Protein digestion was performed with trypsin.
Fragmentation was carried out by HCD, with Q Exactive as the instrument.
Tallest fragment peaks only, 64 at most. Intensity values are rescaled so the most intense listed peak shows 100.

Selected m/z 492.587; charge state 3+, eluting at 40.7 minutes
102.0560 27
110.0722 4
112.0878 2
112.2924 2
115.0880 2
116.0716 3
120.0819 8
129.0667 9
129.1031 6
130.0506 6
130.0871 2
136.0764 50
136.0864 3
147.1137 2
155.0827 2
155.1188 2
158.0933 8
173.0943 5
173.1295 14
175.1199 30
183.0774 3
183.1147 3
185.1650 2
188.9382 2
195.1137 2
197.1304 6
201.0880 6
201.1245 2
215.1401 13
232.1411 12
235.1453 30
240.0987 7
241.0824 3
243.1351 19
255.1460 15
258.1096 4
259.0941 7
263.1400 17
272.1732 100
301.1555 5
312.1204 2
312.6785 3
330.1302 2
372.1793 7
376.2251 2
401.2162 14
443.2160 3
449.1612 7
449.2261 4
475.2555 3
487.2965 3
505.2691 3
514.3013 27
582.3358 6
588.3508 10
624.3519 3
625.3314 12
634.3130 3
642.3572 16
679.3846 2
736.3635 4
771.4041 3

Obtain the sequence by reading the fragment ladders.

The precursor has m/z 492.587 and charge 3+, which gives a neutral mass of 1474.739 Da.

The y series is read from the C-terminus and starts from water plus a proton (19.018):
y1 175.1199: +156.1021 = R
y2 272.1732: +97.0533 = P
y3 401.2162: +129.0430 = E
y4 514.3013: +113.0851 = L/I
y5 642.3572: +128.0559 = Q
y6 771.4041: +129.0469 = E
From the last y ion up to MH+: 704.34 = a stretch of undetermined residues

b series, N-terminal end first, starting from the mass of a proton (1.007):
b2 263.1400: +262.1327 = a gap that fits V + Y (order open)
b3 376.2251: +113.0851 = L/I
b4 505.2691: +129.0440 = E
b5 634.3130: +129.0439 = E

Between the cleavages of b 634.3130 and y 771.4041, by the precursor mass: 71.04 = A

These steps get as far as [gap 262.1327]LEEAEQLEPR, leaving the gaps open. Any L could be I.

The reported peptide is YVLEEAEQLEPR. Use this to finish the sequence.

YV accounts for the 262.1327 gap (calc. 262.132).
Peptide mass: 1474.730 Da (calculated).

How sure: almost certain, 99%
Annotated peaks: imm(E) 102.0560; imm(R-NH3) 112.0878; imm(Y) 136.0764; y1-NH3 158.0933; int. EA-CO 173.0943; y1 175.1199; int. EA-H2O 183.0774; int. EA 201.0880; int. LE-CO 215.1401; a2 235.1453; int. EQ-H2O 240.0987; int. EE-H2O 241.0824; int. LE 243.1351; y2-NH3 255.1460; int. EQ 258.1096; int. EE 259.0941; b2 263.1400; y2 272.1732; int. EEA-H2O 312.1204; y5-H2O++ 312.6785; int. EEA 330.1302; int. LEE 372.1793; b3 376.2251; y3 401.2162; int. LEEA 443.2160; b4 505.2691; y4 514.3013; y5-H2O 624.3519; y5-NH3 625.3314; b5 634.3130; y5 642.3572; y6 771.4041